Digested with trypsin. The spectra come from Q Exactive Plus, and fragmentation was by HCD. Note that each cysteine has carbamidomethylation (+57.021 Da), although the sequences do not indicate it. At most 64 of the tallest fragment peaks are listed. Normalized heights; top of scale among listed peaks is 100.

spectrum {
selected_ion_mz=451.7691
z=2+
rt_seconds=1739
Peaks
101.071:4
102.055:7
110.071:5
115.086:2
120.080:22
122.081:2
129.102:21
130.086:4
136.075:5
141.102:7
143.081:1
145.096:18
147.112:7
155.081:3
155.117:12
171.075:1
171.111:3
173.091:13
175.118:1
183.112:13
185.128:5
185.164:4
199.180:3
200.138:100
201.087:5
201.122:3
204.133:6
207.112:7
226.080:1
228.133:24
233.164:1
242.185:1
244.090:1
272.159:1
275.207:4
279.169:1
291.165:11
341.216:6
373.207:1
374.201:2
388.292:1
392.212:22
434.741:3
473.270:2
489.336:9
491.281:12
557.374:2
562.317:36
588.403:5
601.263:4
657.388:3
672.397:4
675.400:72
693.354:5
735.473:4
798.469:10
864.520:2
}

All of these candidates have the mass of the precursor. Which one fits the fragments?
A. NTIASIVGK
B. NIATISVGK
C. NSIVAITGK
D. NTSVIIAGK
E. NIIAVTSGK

It is E, NIIAVTSGK.

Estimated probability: 0.99
Peak annotations: 129.102 -> y1-H2O | 130.086 -> y1-NH3 | 147.112 -> y1 | 171.111 -> AV internal | 183.112 -> VT-H2O internal | 185.128 -> IA internal | 200.138 -> a2 | 201.122 -> VT internal | 204.133 -> y2 | 228.133 -> b2 | 272.159 -> AVT internal | 291.165 -> y3 | 341.216 -> b3 | 374.201 -> y4-H2O | 392.212 -> y4 | 473.270 -> y5-H2O | 491.281 -> y5 | 562.317 -> y6 | 657.388 -> y7-H2O | 675.400 -> y7